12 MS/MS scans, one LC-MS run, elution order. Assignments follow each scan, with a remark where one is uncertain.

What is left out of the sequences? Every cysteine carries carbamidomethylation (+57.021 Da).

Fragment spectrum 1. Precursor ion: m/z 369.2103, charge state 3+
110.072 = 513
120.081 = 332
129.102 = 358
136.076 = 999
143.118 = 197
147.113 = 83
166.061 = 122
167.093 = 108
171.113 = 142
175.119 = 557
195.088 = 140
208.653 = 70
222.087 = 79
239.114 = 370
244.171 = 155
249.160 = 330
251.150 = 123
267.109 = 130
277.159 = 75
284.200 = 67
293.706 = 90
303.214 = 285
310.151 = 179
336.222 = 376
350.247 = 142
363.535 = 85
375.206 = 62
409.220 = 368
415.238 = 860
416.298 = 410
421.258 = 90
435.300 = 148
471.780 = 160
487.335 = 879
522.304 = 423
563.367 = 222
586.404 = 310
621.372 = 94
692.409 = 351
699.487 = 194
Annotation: 175.119 is y1, 303.214 is y2, 416.298 is y3, 208.653 is y3++, 563.367 is y4, 692.409 is y5, 415.238 is y6++, 277.159 is y6+++, 471.780 is y7++, 249.160 is a2, 363.535 is precursor-NH3+++, 251.150 is internal IH, 267.109 is internal HE, 110.072 is imm(H), 120.081 is imm(F), 136.076 is imm(Y)
Ranked matches: {"YIHEFLKR": "99%"}
Further peaks fit a co-eluting peptide: THAVLVALKR, 3+, precursor 369.91. Ions: 239.114 is b2, 310.151 is b3, 409.220 is b4, 487.335 is y4, 522.304 is b5, 586.404 is y5, 621.372 is b6, 699.487 is y6

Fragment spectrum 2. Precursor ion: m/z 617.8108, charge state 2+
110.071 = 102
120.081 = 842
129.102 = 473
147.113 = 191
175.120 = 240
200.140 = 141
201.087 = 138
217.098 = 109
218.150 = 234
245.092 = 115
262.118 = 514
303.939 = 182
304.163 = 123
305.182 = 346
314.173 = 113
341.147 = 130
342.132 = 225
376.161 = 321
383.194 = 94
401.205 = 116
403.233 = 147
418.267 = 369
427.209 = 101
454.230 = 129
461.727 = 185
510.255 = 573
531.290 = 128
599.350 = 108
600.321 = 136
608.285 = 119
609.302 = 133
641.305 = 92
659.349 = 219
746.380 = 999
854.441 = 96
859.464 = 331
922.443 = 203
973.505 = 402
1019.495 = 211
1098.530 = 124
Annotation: 175.120 is y1, 304.163 is y2, 403.233 is y3, 531.290 is y4, 659.349 is y5, 746.380 is y6, 859.464 is y7, 973.505 is y8, 262.118 is b2, 376.161 is b3, 245.092 is b2-NH3, 609.302 is precursor-NH3++, 120.081 is imm(F)
Ranked matches: {"FNNLSQQVER": "99%"}

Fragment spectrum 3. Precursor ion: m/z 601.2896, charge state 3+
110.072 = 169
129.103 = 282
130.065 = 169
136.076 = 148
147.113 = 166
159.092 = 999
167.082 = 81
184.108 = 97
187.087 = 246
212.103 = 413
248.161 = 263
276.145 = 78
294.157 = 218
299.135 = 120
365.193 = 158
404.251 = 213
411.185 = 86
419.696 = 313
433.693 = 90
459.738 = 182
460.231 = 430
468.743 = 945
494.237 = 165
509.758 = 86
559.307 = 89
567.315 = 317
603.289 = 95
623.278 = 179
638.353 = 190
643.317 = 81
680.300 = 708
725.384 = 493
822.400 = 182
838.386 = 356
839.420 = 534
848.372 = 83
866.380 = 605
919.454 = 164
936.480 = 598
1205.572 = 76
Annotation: 147.113 is y1, 248.161 is y2, 404.251 is y4, 567.315 is y5, 638.353 is y6, 725.384 is y7, 839.420 is y8, 936.480 is y9, 468.743 is y9++, 294.157 is b3, 365.193 is b4, 494.237 is b5, 623.278 is b6, 680.300 is b7, 866.380 is b8, 433.693 is b8++, 822.400 is y8-NH3, 919.454 is y9-NH3, 459.738 is y9-H2O++, 460.231 is y9-NH3++, 276.145 is b3-H2O, 848.372 is b8-H2O, 129.103 is a2, 838.386 is a8, 184.108 is internal PN-CO, 212.103 is internal PN, 299.135 is internal PNS, 110.072 is imm(H), 136.076 is imm(Y), 159.092 is imm(W)
Ranked matches: {"GVHAEEGWPNSAYGVTK": "99%"}

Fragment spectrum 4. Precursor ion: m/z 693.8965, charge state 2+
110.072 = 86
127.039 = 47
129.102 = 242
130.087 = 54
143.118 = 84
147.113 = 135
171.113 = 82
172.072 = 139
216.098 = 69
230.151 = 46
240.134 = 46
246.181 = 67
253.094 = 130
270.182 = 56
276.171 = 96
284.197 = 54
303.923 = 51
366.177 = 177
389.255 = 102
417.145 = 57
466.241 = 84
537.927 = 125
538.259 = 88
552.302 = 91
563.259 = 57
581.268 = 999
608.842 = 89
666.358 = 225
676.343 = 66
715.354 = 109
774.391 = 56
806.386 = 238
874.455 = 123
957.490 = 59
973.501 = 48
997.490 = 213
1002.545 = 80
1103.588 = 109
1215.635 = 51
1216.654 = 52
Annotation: 147.113 is y1, 246.181 is y2, 874.455 is y8, 1002.545 is y9, 1103.588 is y10, 552.302 is y10++, 608.842 is y11++, 171.113 is b2, 284.197 is b3, 957.490 is b9, 129.102 is y1-H2O, 130.087 is y1-NH3, 143.118 is a2
Ranked matches: {"GILTKEDAELAVK": "99%"}

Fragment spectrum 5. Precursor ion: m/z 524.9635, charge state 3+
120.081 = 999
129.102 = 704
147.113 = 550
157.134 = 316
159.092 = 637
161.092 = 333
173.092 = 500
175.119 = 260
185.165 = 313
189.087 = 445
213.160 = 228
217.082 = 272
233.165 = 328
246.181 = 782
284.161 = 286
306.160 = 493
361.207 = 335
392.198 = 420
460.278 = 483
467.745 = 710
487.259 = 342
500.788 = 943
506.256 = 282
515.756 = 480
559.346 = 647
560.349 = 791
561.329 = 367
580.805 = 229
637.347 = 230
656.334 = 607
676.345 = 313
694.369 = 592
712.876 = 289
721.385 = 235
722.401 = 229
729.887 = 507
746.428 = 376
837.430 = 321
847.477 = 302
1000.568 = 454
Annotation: 147.113 is y1, 1000.568 is y9, 500.788 is y9++, 189.087 is b2, 129.102 is y1-H2O, 284.161 is b3-H2O, 161.092 is a2
Ranked matches: {"TSLVATPGIDKLTEK": "60%", "another sequence or form": "40%"}

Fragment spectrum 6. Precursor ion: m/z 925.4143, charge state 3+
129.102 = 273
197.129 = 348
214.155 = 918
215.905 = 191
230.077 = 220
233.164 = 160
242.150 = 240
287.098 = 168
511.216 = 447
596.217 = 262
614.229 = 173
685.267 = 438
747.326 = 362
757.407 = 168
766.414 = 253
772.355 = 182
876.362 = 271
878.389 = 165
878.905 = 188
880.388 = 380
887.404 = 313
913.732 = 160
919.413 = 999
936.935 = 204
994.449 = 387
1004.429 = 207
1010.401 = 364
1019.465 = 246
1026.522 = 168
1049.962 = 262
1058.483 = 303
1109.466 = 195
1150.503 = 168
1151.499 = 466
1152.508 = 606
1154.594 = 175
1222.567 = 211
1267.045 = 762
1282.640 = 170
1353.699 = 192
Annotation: 747.326 is y6, 876.362 is y7, 1004.429 is y8, 1151.499 is y9, 772.355 is y12++, 880.388 is y14++, 936.935 is y15++, 994.449 is y16++, 1058.483 is y17++, 1152.508 is y19++, 1267.045 is y22++, 242.150 is b2, 1049.962 is y17-NH3++, 511.216 is b6-NH3, 214.155 is a2, 919.413 is precursor-H2O+++, 230.077 is internal GGD, 287.098 is internal GGDG
Ranked matches: {"QIGGDGMQDITDTYKFQEGQEEER": "90%"}

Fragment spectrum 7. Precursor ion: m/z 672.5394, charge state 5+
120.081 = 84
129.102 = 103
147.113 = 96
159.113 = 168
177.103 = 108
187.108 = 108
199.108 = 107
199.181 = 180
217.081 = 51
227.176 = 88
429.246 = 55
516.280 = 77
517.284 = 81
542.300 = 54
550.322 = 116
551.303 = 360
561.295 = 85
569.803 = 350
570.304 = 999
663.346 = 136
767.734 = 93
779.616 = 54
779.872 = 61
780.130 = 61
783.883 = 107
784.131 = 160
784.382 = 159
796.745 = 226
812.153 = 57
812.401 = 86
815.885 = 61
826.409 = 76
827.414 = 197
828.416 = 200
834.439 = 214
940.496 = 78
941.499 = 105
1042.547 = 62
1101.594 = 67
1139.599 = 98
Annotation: 147.113 is y1, 227.176 is b2, 129.102 is y1-H2O, 199.181 is a2, 120.081 is imm(F)
Ranked matches: {"ILLRNPGNQAAYEHFETMKNQWIDNVEK": "60%", "another sequence or form": "40%"}
Further peaks fit a co-eluting peptide: GFPTIYFSPANK, 2+, precursor 671.35. Ions: 429.246 is y4, 516.280 is b5, 663.346 is y6, 826.409 is b7

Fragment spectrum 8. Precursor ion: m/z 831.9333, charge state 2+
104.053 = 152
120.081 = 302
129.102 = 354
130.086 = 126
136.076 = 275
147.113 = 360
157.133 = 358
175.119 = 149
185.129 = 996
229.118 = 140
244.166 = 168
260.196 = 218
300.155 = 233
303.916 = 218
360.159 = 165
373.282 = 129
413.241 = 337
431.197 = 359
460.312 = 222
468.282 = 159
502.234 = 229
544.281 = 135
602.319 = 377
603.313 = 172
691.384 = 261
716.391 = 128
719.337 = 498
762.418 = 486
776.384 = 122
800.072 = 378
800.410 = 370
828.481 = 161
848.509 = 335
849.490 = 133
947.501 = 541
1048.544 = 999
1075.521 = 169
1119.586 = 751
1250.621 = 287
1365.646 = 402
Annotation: 147.113 is y1, 260.196 is y2, 373.282 is y3, 460.312 is y4, 691.384 is y6, 762.418 is y7, 947.501 is y9, 1048.544 is y10, 1119.586 is y11, 1250.621 is y12, 1365.646 is y13, 185.129 is b2, 413.241 is b4, 544.281 is b5, 129.102 is y1-H2O, 130.086 is y1-NH3, 157.133 is a2, 229.118 is internal LD, 300.155 is internal ALD, 360.159 is internal LDM, 431.197 is internal ALDM, 104.053 is imm(M)
Ranked matches: {"LALDMATNAACASLLK": "99%"}

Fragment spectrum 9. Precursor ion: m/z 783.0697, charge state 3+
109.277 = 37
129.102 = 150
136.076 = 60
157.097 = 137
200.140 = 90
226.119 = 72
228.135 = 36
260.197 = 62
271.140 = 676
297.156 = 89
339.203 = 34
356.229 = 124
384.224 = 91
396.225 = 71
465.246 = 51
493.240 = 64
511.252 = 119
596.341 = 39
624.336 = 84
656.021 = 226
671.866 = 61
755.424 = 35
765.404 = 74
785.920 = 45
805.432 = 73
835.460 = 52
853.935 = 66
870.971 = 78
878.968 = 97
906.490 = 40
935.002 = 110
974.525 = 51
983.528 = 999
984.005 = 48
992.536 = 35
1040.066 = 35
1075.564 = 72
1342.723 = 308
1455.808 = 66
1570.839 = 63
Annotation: 805.432 is y14++, 878.968 is y15++, 992.536 is y17++, 983.528 is y17-H2O++, 984.005 is y17-NH3++, 271.140 is internal VNG, 384.224 is internal VNGI, 136.076 is imm(Y)
Ranked matches: {"EAYNLFAVNGILFNHESPRR": "60%", "another sequence or form": "40%"}

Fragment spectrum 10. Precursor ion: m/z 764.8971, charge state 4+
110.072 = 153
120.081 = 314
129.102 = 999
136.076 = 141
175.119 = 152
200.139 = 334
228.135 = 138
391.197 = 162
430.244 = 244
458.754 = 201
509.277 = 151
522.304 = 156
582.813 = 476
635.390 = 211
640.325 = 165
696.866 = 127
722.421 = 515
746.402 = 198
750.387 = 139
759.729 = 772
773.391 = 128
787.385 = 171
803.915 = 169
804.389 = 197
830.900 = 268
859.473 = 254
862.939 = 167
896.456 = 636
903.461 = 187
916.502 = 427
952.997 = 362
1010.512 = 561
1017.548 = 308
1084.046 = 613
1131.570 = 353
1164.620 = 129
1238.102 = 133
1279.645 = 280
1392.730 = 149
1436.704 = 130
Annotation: 1238.102 is y22++, 228.135 is b2, 129.102 is y1-H2O, 200.139 is a2, 120.081 is imm(F)
Ranked matches: {"NLILKPGGSLDGMDMLQNFLQREPNQK": "60%", "another sequence or form": "40%"}

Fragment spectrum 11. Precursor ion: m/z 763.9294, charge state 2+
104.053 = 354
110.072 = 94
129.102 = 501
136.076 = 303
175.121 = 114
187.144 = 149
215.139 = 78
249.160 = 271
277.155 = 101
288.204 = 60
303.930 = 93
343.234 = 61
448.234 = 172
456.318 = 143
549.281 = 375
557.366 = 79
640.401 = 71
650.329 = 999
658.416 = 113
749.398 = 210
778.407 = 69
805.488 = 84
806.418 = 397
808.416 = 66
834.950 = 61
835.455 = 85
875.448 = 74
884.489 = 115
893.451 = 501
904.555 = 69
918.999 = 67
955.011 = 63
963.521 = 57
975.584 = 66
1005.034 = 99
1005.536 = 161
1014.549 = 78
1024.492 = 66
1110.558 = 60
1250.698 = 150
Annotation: 805.488 is y7, 904.555 is y8, 975.584 is y9, 1250.698 is y12, 277.155 is b2, 129.102 is y1-H2O, 249.160 is a2, 136.076 is imm(Y)
Ranked matches: {"YLSSTAVVVAEFLK": "90%"}
Further peaks fit a co-eluting peptide: TLKLTTPTYGDLNHLVSATMSGVTTCLR, 4+, precursor 763.40. Ions: 175.121 is y1, 215.139 is b2, 288.204 is y2, 343.234 is b3, 448.234 is y3, 456.318 is b4, 549.281 is y4, 557.366 is b5, 650.329 is y5, 658.416 is b6, 749.398 is y6, 806.418 is y7, 893.451 is y8, 1024.492 is y9

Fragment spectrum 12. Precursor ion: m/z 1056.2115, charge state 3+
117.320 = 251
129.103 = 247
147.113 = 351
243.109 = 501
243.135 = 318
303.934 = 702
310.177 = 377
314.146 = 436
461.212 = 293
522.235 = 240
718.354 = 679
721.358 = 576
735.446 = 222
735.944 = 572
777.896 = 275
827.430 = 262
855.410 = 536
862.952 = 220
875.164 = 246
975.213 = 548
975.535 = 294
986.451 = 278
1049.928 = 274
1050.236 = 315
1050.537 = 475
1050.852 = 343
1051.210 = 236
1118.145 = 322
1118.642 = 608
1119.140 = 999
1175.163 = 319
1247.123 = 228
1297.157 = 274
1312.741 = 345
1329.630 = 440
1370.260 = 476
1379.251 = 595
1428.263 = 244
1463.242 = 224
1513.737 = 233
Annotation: 147.113 is y1, 522.235 is y5, 718.354 is y7, 855.410 is y8, 986.451 is y9, 1329.630 is y12, 1513.737 is y14, 1297.157 is y25++, 243.109 is b2, 314.146 is b3, 461.212 is b4, 721.358 is b14++, 777.896 is b15++, 827.430 is b16++, 862.952 is b17++, 129.103 is y1-H2O, 1050.537 is precursor-NH3+++
Ranked matches: {"NQAFLTGSHISVADLVAITELMHPVSAGCK": "90%"}

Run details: Origin (species): Mus musculus. Sample conditions: genotype: wild type; health: healthy. Proteins were cut into peptides with trypsin. Note that the data were acquired on Q Exactive HF-X with HCD fragmentation.